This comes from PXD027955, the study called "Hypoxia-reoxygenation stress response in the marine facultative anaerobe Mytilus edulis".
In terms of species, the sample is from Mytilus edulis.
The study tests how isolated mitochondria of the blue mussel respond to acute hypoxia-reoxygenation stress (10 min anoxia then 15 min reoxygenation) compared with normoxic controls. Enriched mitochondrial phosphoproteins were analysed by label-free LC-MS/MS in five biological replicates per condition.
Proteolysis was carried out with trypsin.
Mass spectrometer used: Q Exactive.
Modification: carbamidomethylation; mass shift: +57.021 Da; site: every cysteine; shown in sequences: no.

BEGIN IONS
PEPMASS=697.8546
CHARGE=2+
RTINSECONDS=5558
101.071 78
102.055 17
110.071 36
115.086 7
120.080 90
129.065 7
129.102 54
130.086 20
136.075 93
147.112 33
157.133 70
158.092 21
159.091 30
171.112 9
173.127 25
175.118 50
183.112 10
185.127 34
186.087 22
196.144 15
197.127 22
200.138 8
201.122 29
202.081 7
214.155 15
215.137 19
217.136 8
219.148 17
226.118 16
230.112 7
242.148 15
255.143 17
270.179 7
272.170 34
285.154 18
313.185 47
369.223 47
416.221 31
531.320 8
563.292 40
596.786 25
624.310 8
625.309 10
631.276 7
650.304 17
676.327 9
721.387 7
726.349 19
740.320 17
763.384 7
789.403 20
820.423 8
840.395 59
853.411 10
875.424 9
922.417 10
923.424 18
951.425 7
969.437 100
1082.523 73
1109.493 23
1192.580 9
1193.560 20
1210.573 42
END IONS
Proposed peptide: AIQIENYFGSPR - 99%
Chemical formula: C63H95N17O19
Precursor error: -3.1 ppm
Matched intensity: 60%
Bonds covered: 9 of 11
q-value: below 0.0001
From protein: Pyruvate phosphate dikinase AMP/ATP-binding domain-containing protein (MEDL_59298, A0A8S3UZ44)
Location: 714-725
Observed mass: 1393.695 Da
Ion assignments: 175.118: y1, 272.170: y2, 416.221: y4, 563.292: y5, 726.349: y6, 840.395: y7, 969.437: y8, 1082.523: y9, 1210.573: y10, 185.127: b2, 313.185: b3, 158.092: y1-NH3, 255.143: y2-NH3, 951.425: y8-H2O, 1192.580: y10-H2O, 1193.560: y10-NH3, 596.786: y10-H2O(2+), 157.133: a2, 214.155: IQ-CO internal, 242.148: IQ internal, 101.071: imm Q, 102.055: imm E, 120.080: imm F, 136.075: imm Y